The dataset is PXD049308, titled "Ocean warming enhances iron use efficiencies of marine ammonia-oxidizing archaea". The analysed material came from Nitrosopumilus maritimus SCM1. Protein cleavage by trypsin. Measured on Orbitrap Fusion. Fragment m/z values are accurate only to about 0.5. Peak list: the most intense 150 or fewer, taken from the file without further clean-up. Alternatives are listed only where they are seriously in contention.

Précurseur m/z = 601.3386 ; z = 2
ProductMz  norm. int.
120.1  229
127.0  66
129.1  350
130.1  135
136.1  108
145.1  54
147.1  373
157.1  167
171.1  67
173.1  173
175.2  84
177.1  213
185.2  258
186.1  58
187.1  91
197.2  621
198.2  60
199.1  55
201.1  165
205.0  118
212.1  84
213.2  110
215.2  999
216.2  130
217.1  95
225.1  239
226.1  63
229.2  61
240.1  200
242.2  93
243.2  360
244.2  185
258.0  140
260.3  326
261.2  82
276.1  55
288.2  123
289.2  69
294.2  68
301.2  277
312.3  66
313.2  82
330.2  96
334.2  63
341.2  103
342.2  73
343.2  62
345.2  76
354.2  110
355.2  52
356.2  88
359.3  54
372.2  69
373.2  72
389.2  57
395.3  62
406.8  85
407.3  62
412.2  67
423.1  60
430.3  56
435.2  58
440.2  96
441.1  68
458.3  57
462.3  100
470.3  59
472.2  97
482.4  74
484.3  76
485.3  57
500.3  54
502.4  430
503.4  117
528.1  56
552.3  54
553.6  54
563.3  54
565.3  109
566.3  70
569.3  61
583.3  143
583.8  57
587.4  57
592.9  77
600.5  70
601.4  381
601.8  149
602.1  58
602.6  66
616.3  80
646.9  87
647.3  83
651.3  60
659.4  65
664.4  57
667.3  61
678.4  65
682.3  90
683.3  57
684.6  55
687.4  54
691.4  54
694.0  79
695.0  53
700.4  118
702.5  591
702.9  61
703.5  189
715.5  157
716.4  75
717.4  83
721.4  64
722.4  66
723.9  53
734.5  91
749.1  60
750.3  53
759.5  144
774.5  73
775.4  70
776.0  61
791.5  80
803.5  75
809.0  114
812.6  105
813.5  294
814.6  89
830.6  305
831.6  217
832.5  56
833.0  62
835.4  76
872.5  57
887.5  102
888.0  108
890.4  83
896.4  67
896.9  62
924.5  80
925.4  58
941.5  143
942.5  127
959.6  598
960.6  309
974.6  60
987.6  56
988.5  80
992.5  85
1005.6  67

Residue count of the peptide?
The peptide is 10 residues long.

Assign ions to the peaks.
147.1 y(1); 260.3 y(2); 502.4 y(4); 301.2 y(5)^2; 702.5 y(6); 830.6 y(7); 959.6 y(8); 243.2 b(2); 372.2 b(3); 500.3 b(4); 700.4 b(6); 129.1 y(1)-H2O; 484.3 y(4)-H2O; 813.5 y(7)-NH3; 941.5 y(8)-H2O; 225.1 b(2)-H2O; 354.2 b(3)-H2O; 583.3 b(5)-H2O; 682.3 b(6)-H2O; 924.5 b(8)-H2O; 215.2 a(2); 472.2 a(4); 503.4 y(4) isotope; 814.6 y(7)-NH3 isotope; 960.6 y(8) isotope

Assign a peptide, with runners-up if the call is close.
EIEQTVEILK
Assignment confidence: 99%
Runners-up: nothing close

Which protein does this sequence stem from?
cysteine desulfurase (Nmar_0341, A9A453), residues 358 to 367.

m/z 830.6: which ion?
It is y(7) at m/z 830.6: the last 7 residues (QTVEILK), charge 1+.